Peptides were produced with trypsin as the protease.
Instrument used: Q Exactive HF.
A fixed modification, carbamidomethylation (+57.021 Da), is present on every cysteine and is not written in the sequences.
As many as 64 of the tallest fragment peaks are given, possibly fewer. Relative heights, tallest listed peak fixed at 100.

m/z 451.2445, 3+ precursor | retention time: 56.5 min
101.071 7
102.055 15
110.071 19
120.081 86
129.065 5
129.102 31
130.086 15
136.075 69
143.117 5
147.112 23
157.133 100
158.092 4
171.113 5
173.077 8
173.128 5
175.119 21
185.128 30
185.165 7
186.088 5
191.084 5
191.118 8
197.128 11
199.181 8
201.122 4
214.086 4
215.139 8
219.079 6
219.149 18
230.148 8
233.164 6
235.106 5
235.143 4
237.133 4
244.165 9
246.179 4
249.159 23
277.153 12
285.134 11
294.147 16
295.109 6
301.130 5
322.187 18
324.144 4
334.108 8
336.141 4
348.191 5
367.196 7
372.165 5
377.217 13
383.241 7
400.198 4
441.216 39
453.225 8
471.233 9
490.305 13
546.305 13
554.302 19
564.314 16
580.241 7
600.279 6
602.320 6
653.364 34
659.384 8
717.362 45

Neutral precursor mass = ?
Result 1350.712 Da; calc: (m/z − 1.00728) × 3.

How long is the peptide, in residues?
Its length is 11 residues.

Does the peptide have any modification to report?
Yes. The peptide carries the following: oxidation on M3.

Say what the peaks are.
147.11: y(1) +K, 246.18: y(2) +V, 383.24: y(3) +H, 546.31: y(4) +Y, 659.38: y(5) +L, 580.24: b(5), 129.10: y(1)-H2O, 130.09: y(1)-NH3, 219.15: a(2), 334.11: int(M[+15.9949]AD), 400.20: int(YHV), 110.07: imm. H, 120.08: imm. F, 136.08: imm. Y

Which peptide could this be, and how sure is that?
FVM[+15.9949]ADILYHVK (prob. 90%)

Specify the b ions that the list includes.
b5.

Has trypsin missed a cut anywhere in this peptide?
None.